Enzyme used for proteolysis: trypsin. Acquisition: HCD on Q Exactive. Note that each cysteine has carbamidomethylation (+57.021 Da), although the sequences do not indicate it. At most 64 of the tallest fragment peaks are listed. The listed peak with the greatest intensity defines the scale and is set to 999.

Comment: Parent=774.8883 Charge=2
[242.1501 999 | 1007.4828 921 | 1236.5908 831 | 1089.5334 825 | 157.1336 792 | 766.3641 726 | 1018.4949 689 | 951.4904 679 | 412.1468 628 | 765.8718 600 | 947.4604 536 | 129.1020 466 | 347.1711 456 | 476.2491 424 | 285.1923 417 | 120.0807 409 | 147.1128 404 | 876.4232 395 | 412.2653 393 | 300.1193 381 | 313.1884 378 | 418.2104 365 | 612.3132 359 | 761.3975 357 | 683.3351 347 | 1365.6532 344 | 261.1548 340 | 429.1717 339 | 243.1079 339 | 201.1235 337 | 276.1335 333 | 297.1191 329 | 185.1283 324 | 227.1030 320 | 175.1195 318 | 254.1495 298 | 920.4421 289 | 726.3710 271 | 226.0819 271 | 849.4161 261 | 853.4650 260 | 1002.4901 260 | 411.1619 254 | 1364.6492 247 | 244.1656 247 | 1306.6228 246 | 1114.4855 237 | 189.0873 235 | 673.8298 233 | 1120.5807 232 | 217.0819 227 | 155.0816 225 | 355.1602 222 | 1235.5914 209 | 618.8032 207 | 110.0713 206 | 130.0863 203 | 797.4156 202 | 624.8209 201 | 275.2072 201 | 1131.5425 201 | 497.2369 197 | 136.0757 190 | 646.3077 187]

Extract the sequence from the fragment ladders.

The precursor ion (m/z 774.8883, charge 2+) has a neutral mass of 1547.762 Da.

y fragments, read from the C-terminus, starting with one water and one proton (19.018):
y1 147.1128: +128.0950 = K
y2 275.2072: +128.0944 = K
y3 412.2653: +137.0581 = H
y 761.3975: +349.1322 = perhaps W + Y (order unknown)
y 876.4232: +115.0257 = D
y 947.4604: +71.0372 = A
y 1018.4949: +71.0345 = A
y 1089.5334: +71.0385 = A
y 1236.5908: +147.0574 = F
y 1364.6492: +128.0584 = perhaps Q, or A + G (order unknown)
Gap between the last y ion and the whole peptide (MH+): 184.12 = perhaps A + L/I (order unknown)

b-ion series, N-terminus onward, starting at 1.007 (a proton):
b2 185.1283: +184.1210 = perhaps A + L/I (order unknown)
b3 242.1501: +57.0218 = G
b4 313.1884: +71.0383 = A

The steps fix [gap 184.1210]GAFAAAD[gap 349.1322]HKK, where a mass stands for residues that they leave open.

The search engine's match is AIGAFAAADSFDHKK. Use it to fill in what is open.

184.1210 Da is AI, whose residues add up to 184.121.
349.1322 Da is SFD, whose residues add up to 349.127.
Calculated mass 1547.773 Da; observed 1547.762 Da.

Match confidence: 0.90
Fragment annotation: y1 +K 147.1128, y2 +K 275.2072, y3 +H 412.2653, y6 +SFD 761.3975, y7 +D 876.4232, y8 +A 947.4604, y9 +A 1018.4949, y10 +A 1089.5334, y11 +F 1236.5908, y11++ 618.8032, y13 +GA 1364.6492, b2 +AI 185.1283, b3 +G 242.1501, b4 +A 313.1884, y1-H2O 129.1020, y1-NH3 130.0863, y13-H2O++ 673.8298, a2 157.1336, a4 285.1923, internal-GAF 276.1335, internal-GAFA 347.1711, imm H 110.0713, imm F 120.0807, y13 isotope 1365.6532
Likely also present: QNADISAMQDTINK [z=2] - b2 243.1079, y2 261.1548, b4 429.1717, y7 849.4161, y9 1007.4828, y11 1235.5914, y12 1306.6228